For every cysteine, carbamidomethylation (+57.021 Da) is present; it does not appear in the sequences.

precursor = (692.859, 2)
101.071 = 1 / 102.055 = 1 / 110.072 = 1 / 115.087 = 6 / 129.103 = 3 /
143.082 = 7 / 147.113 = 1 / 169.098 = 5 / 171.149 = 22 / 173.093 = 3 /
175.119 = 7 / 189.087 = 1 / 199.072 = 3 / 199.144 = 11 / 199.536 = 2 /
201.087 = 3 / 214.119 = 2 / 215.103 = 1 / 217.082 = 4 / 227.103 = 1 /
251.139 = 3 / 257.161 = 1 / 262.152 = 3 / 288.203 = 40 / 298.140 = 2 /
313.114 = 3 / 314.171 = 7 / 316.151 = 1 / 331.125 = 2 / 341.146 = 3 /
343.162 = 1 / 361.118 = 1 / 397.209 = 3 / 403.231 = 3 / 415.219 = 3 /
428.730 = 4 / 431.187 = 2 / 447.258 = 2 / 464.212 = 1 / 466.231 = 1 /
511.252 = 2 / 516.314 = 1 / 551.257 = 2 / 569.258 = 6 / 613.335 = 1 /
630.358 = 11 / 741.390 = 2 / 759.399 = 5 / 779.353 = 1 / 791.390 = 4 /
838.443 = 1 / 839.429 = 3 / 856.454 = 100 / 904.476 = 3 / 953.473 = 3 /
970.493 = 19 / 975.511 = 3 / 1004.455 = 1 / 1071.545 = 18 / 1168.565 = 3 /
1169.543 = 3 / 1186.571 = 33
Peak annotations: 856.454 = y7, 288.203 = y2, 1186.571 = y10, 171.149 = a2, 970.493 = y8, 1071.545 = y9, 199.144 = b2, 630.358 = y5, 175.119 = y1, 314.171 = b3, 569.258 = PENID internal, 759.399 = y6, 217.082 = DT internal, 428.730 = y7++, 341.146 = NPE internal, 403.231 = y3, 839.429 = y7-NH3, 1169.543 = y10-NH3, 397.209 = b4-H2O, 1168.565 = y10-H2O, 415.219 = b4, 313.114 = DTN-H2O internal, 199.072 = DT-H2O internal, 953.473 = y8-NH3, 331.125 = DTN internal, 298.140 = VDT-H2O internal, 511.252 = b5-H2O, 741.390 = y6-H2O, 189.087 = DT-CO internal, 102.055 = immonium E, 838.443 = y7-H2O, 516.314 = y4, 215.103 = VD internal, 316.151 = VDT internal, 227.103 = PE internal, 613.335 = y5-NH3
ID: VVDTNPENIDIR - confident, 99%
Theoretical neutral mass: 1383.6994 Da | Matched intensity: 84% | Bonds covered: 10 of 11 | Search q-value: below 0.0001 | Source protein: Tetratricopeptide repeat protein (FUT82_09805, A0A0B7GSI5) | Location: 199-210 | Neutral mass: 1383.703 Da | Order taken from the database: none
Probable second peptide in the scan: AAAEACEMEHAISQETAQK (3+, m/z 692.31): 143.082 = b2, 147.113 = y1, 214.119 = b3, 343.162 = b4, 447.258 = y4, 791.390 = y7, 904.476 = y8, 975.511 = y9

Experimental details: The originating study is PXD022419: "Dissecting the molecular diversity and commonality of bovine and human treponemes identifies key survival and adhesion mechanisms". The sample: organism: Treponema phagedenis; material: cell pellet. Digestion of the proteins employed trypsin. The spectra were recorded on Q Exactive.